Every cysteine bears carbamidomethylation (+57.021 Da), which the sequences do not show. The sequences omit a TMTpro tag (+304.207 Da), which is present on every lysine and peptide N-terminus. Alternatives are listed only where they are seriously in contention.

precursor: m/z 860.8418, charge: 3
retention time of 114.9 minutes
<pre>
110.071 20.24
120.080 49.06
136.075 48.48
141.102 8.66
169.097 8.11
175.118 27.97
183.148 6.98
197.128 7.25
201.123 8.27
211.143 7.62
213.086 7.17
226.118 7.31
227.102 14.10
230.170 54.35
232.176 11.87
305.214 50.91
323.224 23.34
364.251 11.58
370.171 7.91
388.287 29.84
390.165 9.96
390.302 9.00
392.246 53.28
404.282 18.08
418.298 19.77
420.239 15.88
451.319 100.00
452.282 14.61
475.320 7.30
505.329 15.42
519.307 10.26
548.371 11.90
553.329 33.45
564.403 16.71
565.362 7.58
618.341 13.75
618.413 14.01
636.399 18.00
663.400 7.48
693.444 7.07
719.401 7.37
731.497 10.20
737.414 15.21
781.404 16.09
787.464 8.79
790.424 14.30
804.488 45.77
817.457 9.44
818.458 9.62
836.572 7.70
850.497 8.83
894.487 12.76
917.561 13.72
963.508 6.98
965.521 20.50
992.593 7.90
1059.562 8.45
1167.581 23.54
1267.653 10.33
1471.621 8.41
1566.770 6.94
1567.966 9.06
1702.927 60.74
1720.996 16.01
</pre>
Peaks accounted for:
- y1+ +K, 451.319
- y2+ +L, 564.403
- b1+ +S, 392.246
- b3+ +PE, 618.341
- b4+ +Y, 781.404
- b5+ +L, 894.487
- b6-H2O+, 963.508
- a1+, 364.251
- internal PEY, 390.165
- imm. F, 120.080
- imm. Y, 136.075
- intact tag, 305.214
Candidates:
- SPEYLSLFIDDKLK, 90%
Formula: C102[13C]21H197N19[15N]6O33
Theoretical neutral mass: 2579.5032 Da
Error: +0.1 ppm
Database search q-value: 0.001
Measured neutral mass: 2579.504 Da
Order not fixed by the main ion series: P2-E3, S6-K12

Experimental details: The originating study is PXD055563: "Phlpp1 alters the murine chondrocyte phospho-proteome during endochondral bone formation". The sample material stems from Mus musculus. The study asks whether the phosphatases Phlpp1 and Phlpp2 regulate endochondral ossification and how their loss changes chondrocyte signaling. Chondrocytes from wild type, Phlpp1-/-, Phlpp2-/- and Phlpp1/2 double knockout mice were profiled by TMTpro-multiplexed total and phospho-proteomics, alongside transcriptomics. The sample: material: chondrocytes; extract: total protein (unenriched); fraction: 01. Digestion: trypsin. The instrument in this experiment was Orbitrap Fusion Lumos.